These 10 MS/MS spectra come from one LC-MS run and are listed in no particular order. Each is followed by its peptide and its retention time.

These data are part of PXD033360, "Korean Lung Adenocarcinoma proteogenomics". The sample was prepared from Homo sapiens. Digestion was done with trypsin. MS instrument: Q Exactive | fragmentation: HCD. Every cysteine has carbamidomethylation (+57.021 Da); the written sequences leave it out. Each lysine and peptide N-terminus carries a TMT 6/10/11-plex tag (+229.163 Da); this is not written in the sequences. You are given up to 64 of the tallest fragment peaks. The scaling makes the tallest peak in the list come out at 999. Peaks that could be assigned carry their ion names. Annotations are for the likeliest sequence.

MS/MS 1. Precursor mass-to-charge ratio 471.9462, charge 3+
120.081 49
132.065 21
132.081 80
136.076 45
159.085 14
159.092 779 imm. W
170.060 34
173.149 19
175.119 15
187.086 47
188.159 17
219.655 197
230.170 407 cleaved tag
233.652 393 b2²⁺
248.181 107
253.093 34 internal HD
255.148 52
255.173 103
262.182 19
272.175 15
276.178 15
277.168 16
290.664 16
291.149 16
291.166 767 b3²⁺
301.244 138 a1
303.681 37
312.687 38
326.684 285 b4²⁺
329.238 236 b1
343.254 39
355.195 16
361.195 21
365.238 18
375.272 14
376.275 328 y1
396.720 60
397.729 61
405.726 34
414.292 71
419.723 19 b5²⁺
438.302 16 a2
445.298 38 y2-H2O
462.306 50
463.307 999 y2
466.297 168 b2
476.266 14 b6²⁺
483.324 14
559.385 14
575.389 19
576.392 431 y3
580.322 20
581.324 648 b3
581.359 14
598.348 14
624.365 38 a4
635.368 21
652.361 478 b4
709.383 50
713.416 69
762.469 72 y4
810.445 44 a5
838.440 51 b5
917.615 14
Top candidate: VHDAWLSK
Posterior probability: 99%
Recorded at 121.5 min

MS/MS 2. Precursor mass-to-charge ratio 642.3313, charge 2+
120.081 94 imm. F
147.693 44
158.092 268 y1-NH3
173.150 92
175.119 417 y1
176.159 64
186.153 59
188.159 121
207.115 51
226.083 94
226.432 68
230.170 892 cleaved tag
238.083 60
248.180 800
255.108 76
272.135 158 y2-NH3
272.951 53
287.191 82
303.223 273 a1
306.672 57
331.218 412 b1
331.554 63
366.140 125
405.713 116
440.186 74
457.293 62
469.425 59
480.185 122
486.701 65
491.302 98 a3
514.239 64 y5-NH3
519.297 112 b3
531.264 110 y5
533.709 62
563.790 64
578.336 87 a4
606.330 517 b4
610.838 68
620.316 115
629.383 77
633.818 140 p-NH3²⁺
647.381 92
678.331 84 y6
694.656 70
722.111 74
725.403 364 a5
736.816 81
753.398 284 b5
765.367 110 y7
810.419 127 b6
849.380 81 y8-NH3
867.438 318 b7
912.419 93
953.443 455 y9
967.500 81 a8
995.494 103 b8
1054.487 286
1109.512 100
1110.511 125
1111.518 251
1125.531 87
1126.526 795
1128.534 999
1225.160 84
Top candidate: TSTSFGGQNR
Posterior probability: 99%
Recorded at 86.0 min

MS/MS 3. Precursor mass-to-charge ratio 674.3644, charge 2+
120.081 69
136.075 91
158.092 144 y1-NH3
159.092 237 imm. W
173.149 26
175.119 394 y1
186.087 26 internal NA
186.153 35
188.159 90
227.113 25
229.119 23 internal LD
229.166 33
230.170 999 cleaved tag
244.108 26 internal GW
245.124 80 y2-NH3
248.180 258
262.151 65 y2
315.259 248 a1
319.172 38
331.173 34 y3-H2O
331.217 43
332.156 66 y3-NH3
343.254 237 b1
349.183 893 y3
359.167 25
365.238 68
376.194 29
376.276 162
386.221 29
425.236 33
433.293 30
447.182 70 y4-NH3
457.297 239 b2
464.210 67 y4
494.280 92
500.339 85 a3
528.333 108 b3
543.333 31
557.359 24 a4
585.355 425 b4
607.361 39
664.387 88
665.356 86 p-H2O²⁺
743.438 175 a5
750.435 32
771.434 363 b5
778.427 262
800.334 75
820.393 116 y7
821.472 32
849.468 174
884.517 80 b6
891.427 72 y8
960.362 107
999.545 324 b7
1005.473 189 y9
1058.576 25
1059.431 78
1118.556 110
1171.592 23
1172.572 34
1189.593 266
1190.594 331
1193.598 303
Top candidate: LNAGWLDSSR
Posterior probability: 99%
Recorded at 147.3 min

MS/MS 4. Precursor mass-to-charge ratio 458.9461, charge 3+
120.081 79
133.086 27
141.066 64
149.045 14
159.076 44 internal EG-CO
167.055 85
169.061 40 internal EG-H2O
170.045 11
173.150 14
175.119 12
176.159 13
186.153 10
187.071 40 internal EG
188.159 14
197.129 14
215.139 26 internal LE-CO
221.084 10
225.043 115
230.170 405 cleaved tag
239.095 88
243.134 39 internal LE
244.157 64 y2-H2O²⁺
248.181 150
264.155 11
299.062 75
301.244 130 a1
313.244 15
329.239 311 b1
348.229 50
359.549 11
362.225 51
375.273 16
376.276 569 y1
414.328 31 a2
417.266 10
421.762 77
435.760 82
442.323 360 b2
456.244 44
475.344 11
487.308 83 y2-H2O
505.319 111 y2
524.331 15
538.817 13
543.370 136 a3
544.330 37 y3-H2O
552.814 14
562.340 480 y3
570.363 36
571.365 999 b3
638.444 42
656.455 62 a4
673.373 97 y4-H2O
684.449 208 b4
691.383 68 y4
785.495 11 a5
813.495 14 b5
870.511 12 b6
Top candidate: VLELEGEK
Posterior probability: 99%
Recorded at 141.8 min

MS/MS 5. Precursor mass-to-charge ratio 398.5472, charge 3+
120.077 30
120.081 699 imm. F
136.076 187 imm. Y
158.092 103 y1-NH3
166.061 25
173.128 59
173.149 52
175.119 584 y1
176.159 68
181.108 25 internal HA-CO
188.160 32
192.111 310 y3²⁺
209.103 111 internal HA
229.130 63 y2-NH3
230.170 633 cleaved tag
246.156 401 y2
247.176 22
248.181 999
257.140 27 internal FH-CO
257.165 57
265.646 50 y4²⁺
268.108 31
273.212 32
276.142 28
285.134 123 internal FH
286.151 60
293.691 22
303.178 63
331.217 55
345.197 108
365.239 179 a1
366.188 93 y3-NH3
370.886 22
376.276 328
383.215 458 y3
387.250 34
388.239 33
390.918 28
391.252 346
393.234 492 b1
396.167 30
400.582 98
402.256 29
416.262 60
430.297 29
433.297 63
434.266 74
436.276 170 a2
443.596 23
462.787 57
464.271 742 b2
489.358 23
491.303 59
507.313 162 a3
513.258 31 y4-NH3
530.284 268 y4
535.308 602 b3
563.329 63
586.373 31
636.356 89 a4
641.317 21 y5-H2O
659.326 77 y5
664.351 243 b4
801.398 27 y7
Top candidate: YAAEFHAR
Posterior probability: 99%
Recorded at 94.2 min

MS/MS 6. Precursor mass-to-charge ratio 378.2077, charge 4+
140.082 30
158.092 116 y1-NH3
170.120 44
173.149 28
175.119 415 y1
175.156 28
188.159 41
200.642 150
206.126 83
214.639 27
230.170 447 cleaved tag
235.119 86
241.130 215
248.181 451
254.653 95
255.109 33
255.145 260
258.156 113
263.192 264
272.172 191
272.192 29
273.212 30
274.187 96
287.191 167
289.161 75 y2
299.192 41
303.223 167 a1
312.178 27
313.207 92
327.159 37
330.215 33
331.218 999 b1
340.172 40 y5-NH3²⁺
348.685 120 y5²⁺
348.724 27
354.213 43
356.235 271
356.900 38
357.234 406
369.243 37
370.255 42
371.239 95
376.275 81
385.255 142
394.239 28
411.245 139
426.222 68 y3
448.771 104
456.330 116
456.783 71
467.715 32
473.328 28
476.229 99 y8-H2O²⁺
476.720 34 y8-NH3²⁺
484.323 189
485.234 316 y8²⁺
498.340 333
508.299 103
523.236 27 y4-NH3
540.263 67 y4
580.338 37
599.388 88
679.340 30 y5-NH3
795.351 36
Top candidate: TPIGTDRNHNR
Posterior probability: 99%
Recorded at 63.0 min

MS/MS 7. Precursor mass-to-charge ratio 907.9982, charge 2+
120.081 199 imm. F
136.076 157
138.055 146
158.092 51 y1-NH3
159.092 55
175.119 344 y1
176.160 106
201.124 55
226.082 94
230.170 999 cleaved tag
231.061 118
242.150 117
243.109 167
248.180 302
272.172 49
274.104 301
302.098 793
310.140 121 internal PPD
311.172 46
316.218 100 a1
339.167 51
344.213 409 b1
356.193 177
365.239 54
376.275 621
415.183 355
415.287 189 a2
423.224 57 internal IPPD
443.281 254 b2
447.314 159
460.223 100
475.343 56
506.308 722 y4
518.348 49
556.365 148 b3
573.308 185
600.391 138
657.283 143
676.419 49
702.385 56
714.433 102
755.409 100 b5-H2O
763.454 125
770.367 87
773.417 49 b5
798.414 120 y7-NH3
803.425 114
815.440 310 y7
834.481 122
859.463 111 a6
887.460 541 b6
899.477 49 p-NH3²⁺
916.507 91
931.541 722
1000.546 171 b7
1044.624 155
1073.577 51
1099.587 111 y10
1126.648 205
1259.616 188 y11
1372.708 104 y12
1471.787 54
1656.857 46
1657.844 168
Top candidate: NVLCGNIPPDLFAR
Posterior probability: 90%
Recorded at 164.1 min

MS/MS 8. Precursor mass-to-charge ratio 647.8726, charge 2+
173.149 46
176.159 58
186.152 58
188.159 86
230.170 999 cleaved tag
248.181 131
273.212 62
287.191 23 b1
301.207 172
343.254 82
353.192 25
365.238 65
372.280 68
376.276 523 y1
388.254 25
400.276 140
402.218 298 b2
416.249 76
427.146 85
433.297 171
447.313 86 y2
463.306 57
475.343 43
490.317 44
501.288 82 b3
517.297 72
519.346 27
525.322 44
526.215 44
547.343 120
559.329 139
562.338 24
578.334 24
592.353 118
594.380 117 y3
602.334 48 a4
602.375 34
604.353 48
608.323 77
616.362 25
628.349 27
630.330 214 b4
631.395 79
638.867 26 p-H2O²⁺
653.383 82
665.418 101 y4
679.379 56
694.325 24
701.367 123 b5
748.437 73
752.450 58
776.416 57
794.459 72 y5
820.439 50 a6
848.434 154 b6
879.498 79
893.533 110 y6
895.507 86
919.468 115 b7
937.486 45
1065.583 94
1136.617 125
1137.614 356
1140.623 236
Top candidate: GDVEAFAK
Posterior probability: 99%
Recorded at 127.2 min

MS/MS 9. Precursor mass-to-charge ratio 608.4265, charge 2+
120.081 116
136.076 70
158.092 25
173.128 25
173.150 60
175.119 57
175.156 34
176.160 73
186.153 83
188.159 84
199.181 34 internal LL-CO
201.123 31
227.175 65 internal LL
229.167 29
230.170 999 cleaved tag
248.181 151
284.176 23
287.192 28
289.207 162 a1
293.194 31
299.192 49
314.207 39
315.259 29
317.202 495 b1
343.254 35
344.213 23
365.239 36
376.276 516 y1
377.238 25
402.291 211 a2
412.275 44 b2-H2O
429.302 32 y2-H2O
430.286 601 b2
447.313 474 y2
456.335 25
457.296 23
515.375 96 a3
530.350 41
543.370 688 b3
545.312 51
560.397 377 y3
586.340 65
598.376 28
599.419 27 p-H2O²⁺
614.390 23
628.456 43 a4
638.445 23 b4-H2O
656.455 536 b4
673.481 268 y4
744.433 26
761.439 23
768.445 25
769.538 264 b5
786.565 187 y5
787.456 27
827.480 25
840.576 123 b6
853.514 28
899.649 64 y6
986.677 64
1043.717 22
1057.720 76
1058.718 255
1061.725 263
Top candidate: SLLLLAK
Posterior probability: 99%
Recorded at 160.5 min

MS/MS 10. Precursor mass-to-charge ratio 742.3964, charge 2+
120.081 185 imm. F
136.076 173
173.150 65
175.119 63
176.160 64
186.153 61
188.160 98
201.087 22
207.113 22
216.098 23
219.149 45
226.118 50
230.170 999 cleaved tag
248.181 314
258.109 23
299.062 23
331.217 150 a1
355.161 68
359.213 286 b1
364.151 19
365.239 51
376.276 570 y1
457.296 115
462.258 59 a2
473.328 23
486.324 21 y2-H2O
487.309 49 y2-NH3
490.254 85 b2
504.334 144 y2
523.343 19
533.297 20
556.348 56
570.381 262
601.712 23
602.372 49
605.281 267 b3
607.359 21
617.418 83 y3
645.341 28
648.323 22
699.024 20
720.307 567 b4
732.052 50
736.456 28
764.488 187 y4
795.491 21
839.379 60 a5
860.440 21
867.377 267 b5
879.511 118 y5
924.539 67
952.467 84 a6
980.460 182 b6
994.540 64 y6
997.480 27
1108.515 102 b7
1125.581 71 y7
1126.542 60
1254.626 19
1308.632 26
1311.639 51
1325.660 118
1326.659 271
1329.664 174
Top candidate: EMDDFLQK
Posterior probability: 99%
Recorded at 151.4 min